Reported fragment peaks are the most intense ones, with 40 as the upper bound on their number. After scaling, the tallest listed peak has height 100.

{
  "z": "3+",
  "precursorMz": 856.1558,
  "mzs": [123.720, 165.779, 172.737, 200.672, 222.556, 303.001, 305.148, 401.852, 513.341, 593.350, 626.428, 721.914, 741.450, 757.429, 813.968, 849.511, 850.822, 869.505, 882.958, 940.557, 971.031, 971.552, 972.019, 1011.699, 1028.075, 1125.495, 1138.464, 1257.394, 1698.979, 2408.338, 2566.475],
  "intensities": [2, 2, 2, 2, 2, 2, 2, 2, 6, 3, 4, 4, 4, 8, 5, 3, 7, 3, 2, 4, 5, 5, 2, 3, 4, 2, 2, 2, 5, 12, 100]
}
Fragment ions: prec (2566.475) | b9++ (757.429) | y2 (513.341) | b13++ (971.031) | b10++ (813.968) | b8++ (721.914) | y6 (940.557) | y3 (626.428) | y4 (741.450) | b6++ (593.350) | y5 (869.505)
ID: [TMT6plex]-DNK[TMT6plex]QQLQEALAQDLHK[TMT6plex], firm, 99%
Mods: a TMT 6/10/11-plex tag on the N-terminus, a TMT 6/10/11-plex tag on K3 and a TMT 6/10/11-plex tag on K16; Molecular formula: C103[13C]12H191N28[15N]3O34; Calculated mass: 2565.4483 Da; Error: -1.1 ppm; Intensity explained: 68%; From protein: Aldehyde dehydrogenase family 3 member B1 (Aldh3b1, Q80VQ0); Position in protein: 39-54; Organism: Mus musculus

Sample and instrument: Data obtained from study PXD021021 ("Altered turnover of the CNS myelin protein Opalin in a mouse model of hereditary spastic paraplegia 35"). The sample material stems from Mus musculus. Sample conditions: material: brain myelin; mixed conditions: wild type and FA2H knockout at 6, 13 and 17 months. The proteins had been digested by trypsin. The data come from LTQ Orbitrap Velos. Fragments with a clear isotope pattern were recalculated as singly charged ions.